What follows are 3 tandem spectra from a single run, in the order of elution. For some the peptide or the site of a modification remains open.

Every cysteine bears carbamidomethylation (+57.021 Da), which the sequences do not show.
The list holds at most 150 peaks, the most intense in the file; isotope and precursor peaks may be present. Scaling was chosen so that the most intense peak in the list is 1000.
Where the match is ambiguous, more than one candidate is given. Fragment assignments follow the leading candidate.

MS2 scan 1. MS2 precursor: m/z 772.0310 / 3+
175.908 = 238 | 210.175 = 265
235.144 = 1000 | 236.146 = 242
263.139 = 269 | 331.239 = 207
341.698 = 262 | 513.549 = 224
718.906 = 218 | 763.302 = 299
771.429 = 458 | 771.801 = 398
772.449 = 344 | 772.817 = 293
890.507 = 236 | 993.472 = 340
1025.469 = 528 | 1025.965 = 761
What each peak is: 1025.469 (y17++) | 263.139 (b2 +YV) | 1025.965 (b17++) | 993.472 (y17-CH4SO++) | 235.144 (a2) | 236.146 (a2 13C)
Candidates:
* YVGFNVQDETQNHKDM[Oxidation]KDK picked at isotope +2 (0.60)
* other (0.40)

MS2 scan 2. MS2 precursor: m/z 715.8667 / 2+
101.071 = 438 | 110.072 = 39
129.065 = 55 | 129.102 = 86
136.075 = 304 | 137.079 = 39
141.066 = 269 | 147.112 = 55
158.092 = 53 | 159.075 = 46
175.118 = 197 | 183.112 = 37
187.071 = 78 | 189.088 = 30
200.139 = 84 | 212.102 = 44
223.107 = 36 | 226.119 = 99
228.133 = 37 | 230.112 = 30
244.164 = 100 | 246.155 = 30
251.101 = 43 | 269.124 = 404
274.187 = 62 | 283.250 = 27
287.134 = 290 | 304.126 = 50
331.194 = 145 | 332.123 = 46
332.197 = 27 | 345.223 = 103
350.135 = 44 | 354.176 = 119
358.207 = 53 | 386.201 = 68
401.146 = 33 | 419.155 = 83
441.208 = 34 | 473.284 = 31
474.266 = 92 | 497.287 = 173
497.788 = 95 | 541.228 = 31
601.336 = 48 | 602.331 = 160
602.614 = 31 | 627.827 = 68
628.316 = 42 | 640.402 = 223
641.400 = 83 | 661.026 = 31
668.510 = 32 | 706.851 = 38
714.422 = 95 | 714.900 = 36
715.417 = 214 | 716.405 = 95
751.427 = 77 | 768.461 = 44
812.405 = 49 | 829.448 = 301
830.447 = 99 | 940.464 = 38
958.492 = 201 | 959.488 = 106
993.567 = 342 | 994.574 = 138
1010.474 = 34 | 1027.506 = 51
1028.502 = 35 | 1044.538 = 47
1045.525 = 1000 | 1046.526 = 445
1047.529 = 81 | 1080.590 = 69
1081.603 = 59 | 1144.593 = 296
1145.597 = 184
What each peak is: 175.118 (y1 +R) | 274.187 (y2 +V) | 345.223 (y3 +A) | 474.266 (y4 +Q[Deamidated]) | 358.207 (y6++ +LQ) | 829.448 (y7 +N) | 958.492 (y8 +E) | 1045.525 (y9 +S) | 1144.593 (y10 +V) | 159.075 (b2 +GT) | 287.134 (b3 +Q) | 386.201 (b4 +V) | 158.092 (y1-NH3) | 1027.506 (y9-H2O) | 627.827 (y11-H2O++) | 628.316 (y11-NH3++) | 141.066 (b2-H2O) | 269.124 (b3-H2O) | 706.851 (parent-H2O++) | 200.139 (int(QV-CO)) | 212.102 (int(TQ-H2O)) | 228.133 (int(QV)) | 230.112 (int(TQ)) | 101.071 (immonium Q) | 830.447 (y7 13C) | 959.488 (y8 13C) | 1028.502 (y9-H2O 13C) | 1046.526 (y9 13C) | 1047.529 (y9 13C2) | 1145.597 (y10 13C)
Candidates:
* GTQVSENLQQ[Deamidated]AVR (0.60)
* GTQVSEN[Deamidated]LQQAVR (0.20)
* GTQVSENLQ[Deamidated]QAVR (0.15)
The peaks do not settle the modification site.

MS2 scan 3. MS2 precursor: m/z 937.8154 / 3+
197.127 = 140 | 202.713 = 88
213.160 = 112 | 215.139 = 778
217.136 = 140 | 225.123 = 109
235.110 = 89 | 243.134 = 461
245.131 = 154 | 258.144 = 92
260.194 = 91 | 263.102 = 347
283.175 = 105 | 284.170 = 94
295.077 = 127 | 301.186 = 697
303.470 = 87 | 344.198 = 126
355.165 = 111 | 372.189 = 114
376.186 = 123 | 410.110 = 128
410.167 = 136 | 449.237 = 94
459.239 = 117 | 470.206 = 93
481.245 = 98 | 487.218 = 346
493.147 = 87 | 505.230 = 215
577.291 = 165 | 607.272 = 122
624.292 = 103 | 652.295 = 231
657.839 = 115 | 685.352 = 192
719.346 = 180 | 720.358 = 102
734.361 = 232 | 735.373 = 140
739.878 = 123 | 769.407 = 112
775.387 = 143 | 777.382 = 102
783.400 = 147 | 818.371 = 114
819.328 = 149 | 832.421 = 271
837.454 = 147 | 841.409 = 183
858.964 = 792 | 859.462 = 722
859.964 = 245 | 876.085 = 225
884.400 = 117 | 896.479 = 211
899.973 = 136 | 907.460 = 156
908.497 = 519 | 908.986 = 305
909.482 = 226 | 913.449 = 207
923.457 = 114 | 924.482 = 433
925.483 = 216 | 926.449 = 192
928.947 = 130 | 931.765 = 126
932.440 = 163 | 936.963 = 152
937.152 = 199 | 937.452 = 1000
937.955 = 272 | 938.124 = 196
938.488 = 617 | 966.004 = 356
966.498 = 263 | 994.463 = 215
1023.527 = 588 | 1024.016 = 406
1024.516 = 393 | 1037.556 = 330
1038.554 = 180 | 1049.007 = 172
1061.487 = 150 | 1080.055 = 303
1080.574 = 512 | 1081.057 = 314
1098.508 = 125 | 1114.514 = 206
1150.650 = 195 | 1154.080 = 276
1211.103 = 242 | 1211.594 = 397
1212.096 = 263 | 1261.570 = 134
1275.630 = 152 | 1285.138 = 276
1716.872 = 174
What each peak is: 301.186 (y3 +PGK) | 685.352 (y7) | 832.421 (y8 +F) | 858.964 (y16++) | 908.497 (y17++ +V) | 966.004 (y18++ +D) | 1023.527 (y19++ +D) | 1080.055 (y20++ +I) | 1211.103 (y22++ +DF) | 243.134 (b2 +EI) | 505.230 (b4 +FD) | 652.295 (b5 +F) | 283.175 (y3-H2O) | 899.973 (y17-NH3++) | 1275.630 (y23-H2O++) | 225.123 (b2-H2O) | 372.189 (b3-H2O) | 487.218 (b4-H2O) | 924.482 (b16-NH3++) | 215.139 (a2) | 376.186 (int(IFD)) | 859.462 (y16++ 13C) | 859.964 (y16++ 13C2) | 966.498 (y18++ 13C) | 1211.594 (y22++ 13C) | 1212.096 (y22++ 13C2)
Candidates:
* EIFDFIDDVPHLVRPANFPEGTPGK picked at isotope +1 (0.90)

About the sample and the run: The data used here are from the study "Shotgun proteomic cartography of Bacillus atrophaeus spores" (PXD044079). The sample analysed here came from Bacillus atrophaeus ATCC 9372. Recorded for this sample: strain: ATCC 9372; material: spores; extract: SDS-PAGE single band, trypsin digest. Proteins were digested with trypsin. Measured on Q Exactive HF.